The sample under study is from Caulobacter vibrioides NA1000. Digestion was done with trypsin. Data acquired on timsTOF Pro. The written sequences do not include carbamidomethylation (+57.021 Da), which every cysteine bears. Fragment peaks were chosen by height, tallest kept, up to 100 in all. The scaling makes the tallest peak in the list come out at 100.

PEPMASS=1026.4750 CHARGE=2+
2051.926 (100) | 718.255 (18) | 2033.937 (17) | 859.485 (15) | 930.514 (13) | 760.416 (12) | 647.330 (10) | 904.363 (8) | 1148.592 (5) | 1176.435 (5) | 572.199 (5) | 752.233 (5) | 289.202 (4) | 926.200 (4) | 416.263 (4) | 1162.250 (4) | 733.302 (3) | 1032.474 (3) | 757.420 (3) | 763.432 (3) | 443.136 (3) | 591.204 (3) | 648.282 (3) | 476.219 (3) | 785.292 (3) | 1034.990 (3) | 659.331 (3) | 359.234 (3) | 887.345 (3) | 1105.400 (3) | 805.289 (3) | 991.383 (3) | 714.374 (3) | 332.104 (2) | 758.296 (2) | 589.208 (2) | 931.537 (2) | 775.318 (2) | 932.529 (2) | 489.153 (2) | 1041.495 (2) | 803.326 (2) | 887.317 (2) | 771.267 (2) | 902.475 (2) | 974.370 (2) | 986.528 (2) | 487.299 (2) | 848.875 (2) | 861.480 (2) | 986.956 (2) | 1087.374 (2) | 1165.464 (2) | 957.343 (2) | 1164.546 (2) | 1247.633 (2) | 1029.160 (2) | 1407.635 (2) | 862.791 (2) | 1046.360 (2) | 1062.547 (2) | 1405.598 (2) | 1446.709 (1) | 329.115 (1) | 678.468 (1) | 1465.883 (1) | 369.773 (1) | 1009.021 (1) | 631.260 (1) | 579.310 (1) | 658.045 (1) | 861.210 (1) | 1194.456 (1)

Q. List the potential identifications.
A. QTDDEESVSMAVLCAGALR
How sure: firm

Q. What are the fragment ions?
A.
  359.23 y3+
  416.26 y4+
  443.14 b4-NH3+
  487.30 y5+
  589.21 b5+
  647.33 y6+
  659.33 y13-NH3++
  718.26 b6+
  760.42 y7+
  805.29 b7+
  859.49 y8+
  887.32 b8-NH3+
  904.36 b8+
  930.51 y9+
  974.37 b9-NH3+
  991.38 b9+
  1105.40 b10-NH3+
  1148.59 y11+
  1176.44 b11-NH3+
  1405.60 b13+
  1446.71 y14-NH3+

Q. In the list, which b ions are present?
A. b5, b6, b7, b8, b9 and b13.

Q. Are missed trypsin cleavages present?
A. No missed sites.

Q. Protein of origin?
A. Two-component response regulator (CCNA_02783, A0A0H3CD37), residues 350 to 368.